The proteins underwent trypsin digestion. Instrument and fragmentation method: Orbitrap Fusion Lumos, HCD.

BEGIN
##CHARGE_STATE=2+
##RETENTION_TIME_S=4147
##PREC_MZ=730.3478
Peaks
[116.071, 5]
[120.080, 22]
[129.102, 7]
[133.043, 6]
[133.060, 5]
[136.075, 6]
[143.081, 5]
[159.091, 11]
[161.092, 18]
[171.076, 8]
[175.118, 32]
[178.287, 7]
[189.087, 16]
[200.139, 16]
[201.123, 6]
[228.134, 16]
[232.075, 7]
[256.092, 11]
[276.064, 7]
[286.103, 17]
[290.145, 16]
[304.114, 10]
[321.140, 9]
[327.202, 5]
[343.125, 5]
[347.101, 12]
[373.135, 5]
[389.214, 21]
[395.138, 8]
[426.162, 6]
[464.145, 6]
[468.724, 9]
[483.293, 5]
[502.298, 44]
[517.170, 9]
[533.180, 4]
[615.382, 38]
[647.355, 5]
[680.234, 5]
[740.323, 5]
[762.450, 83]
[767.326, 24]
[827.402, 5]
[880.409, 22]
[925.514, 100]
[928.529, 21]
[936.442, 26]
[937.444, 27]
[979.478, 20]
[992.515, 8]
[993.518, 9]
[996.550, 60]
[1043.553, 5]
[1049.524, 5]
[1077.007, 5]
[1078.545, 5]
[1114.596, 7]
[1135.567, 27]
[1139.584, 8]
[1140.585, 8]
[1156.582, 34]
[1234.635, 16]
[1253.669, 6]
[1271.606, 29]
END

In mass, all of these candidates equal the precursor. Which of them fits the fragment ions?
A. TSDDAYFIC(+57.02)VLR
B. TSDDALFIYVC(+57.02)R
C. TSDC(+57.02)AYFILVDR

Answer: C

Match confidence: 99%
Peak assignments: imm. F at 120.08; imm. C(cam) at 133.04; imm. Y at 136.08; a2 at 161.09; b2-H2O at 171.08; y1 at 175.12; b2 at 189.09; int C(+57.02)A at 232.08; int DC(+57.02) at 276.06; b3-H2O at 286.10; y2 at 290.15; b3 at 304.11; int DC(+57.02)A at 347.10; y3 at 389.21; int C(+57.02)AY at 395.14; b4 at 464.15; y4 at 502.30; b5-H2O at 517.17; y5 at 615.38; b6-H2O at 680.23; y6 at 762.45; y7 at 925.51; y8 at 996.55; y9 at 1156.58; y10 at 1271.61